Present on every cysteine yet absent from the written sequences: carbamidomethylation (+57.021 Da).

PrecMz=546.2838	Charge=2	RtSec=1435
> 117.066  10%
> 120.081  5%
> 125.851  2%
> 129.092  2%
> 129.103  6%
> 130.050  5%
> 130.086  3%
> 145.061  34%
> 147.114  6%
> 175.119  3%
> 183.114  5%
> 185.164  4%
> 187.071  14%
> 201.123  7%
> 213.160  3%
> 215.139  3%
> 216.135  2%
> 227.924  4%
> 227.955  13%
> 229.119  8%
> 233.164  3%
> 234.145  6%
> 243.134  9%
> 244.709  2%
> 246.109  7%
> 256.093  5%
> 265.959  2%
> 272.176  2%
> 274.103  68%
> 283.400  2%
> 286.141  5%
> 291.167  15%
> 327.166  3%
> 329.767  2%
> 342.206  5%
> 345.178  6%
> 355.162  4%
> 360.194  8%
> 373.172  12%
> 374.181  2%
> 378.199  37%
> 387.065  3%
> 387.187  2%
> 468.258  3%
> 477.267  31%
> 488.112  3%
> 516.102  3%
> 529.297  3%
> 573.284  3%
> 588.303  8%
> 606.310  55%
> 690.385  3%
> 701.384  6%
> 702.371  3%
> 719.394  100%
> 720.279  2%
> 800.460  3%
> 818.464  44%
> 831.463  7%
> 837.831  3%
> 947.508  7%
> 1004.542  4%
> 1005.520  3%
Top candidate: SGQ[Deamidated]VLEVSGSK, firm
Formula: C45H78N12O19 | Theoretical neutral mass: 1090.5506 Da | Mass error: +2.2 ppm | Bond coverage: 9 of 10 | Source protein: V-type proton ATPase subunit B, brain isoform (Atp6v1b2, P62814) | Protein's organism: Mus musculus | Observed mass: 1090.553 Da
Peak annotations: 719.39 = y_7 | 274.10 = b_3 | 606.31 = y_6 | 818.46 = y_8 | 378.20 = y_4 | 145.06 = b_2 | 477.27 = y_5 | 291.17 = y_3 | 187.07 = internal GQ[Deamidated] | 373.17 = b_4 | 117.07 = a_2 | 243.13 = internal LE | 229.12 = internal Q[Deamidated]V | 588.30 = y_6-H2O | 201.12 = internal Q[Deamidated]V-CO | 246.11 = a_3 | 947.51 = y_9 | 129.10 = y_1-H2O | 234.15 = y_2 | 701.38 = y_7-H2O | 147.11 = y_1 | 345.18 = a_4 | 256.09 = b_3-H2O | 286.14 = internal GQ[Deamidated]V | 342.21 = internal Q[Deamidated]VL | 355.16 = b_4-H2O | 185.16 = internal VL-CO | 213.16 = internal VL | 130.09 = y_1-NH3 | 800.46 = y_8-H2O | 702.37 = y_7-NH3 | 215.14 = internal LE-CO | 216.14 = y_2-H2O

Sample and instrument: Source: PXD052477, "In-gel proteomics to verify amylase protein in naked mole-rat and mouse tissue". The study covers Mus musculus and Heterocephalus glaber. Experimental condition: extract: in-gel tryptic digest. Digestion protease: trypsin. Fragmentation by HCD; spectra measured on Orbitrap Exploris 480.